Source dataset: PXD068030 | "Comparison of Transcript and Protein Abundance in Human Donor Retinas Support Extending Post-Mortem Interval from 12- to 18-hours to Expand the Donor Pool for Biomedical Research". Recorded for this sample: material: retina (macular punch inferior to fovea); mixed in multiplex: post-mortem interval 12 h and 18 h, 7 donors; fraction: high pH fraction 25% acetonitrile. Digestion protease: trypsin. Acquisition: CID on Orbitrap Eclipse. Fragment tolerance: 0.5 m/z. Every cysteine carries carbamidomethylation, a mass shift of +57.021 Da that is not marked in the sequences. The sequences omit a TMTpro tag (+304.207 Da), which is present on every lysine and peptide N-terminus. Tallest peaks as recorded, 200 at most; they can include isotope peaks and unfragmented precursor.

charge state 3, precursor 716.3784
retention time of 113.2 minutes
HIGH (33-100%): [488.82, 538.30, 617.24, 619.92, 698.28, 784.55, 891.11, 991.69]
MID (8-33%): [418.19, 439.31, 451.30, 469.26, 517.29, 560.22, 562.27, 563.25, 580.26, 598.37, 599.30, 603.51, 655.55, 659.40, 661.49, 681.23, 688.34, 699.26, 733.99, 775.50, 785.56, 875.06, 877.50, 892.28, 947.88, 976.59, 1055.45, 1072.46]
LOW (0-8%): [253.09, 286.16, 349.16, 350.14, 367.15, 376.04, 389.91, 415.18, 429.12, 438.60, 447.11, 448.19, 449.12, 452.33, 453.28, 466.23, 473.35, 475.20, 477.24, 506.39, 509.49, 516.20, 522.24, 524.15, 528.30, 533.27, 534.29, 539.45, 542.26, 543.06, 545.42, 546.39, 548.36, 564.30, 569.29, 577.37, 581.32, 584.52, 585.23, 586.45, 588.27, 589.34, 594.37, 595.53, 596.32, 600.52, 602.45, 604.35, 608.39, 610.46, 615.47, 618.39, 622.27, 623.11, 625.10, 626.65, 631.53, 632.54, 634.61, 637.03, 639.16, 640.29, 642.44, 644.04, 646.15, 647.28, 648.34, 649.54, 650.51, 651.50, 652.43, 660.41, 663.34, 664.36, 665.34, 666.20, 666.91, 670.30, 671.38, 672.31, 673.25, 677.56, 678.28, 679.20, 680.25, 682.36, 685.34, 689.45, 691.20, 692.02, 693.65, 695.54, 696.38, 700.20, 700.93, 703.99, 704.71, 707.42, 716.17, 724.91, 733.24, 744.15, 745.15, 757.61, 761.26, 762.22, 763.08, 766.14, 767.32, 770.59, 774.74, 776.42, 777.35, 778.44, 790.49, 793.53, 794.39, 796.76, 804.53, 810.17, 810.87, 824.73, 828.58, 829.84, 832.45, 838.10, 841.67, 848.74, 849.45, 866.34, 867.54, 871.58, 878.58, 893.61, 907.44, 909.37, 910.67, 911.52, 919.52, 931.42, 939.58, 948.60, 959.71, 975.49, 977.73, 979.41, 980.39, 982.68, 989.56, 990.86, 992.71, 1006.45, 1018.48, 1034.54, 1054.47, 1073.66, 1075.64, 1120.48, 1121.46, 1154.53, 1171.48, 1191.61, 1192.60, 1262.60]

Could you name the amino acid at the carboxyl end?
Phenylalanine, symbol F.

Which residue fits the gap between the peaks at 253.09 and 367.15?
The gap comes to 114.06. The residue that fits is asparagine (N), residue mass 114.04.

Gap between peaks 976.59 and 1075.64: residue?
A difference of 99.05 is observed; it matches valine (V), residue mass 99.07.

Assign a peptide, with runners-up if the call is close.
DSTVAVVVYDITNVNSF, probability 99%

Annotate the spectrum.
m/z 784.55: b12^2
m/z 891.11: b14^2
m/z 538.30: b8^2
m/z 991.69: b16^2
m/z 488.82: b7^2
m/z 619.92: b9^2
m/z 733.99: b11^2
m/z 439.31: b6^2
m/z 580.26: y5
m/z 877.50: b6
m/z 775.50: b12-18^2
m/z 562.27: y5-18
m/z 947.88: b15^2
m/z 681.23: y6
m/z 1072.46: y9
m/z 1055.45: y9-17
m/z 976.59: b7
m/z 778.44: b5
m/z 707.42: b4
m/z 909.37: y8
m/z 794.39: y7
m/z 878.58: b6 M+1
m/z 682.36: y6 M+1
m/z 1073.66: y9 M+1
m/z 367.15: y3
m/z 253.09: y2
m/z 581.32: y5 M+1
m/z 1075.64: b8
m/z 608.39: b3
m/z 466.23: y4
m/z 977.73: b7 M+1

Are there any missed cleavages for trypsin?
None were missed.